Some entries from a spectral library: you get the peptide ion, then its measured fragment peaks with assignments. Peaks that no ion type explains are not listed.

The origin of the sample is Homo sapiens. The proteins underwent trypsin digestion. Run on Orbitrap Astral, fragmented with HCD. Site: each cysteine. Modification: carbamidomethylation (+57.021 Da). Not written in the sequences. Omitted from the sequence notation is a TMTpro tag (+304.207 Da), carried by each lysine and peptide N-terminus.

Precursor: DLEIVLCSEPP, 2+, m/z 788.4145
116.070 23 y1
213.123 100 y2
305.215 5 intact tag
420.239 9 b1
533.331 3 b2
644.358 1 b3-H2O
662.366 32 b3
747.458 5 a4
775.452 46 b4
846.521 3 a5
874.523 37 b5
987.607 12 b6
1147.629 1 b7
1345.701 3 b9-H2O
1363.704 14 b9
Conf.: confident

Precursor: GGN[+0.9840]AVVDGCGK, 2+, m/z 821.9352
305.214 58 intact tag
451.318 100 y1
508.339 24 y2
534.283 57 b3
704.391 53 b5
725.389 93 y4
803.464 39 b6
939.488 26 y6
1109.590 21 y8
1135.541 21 b9
Conf.: fairly confident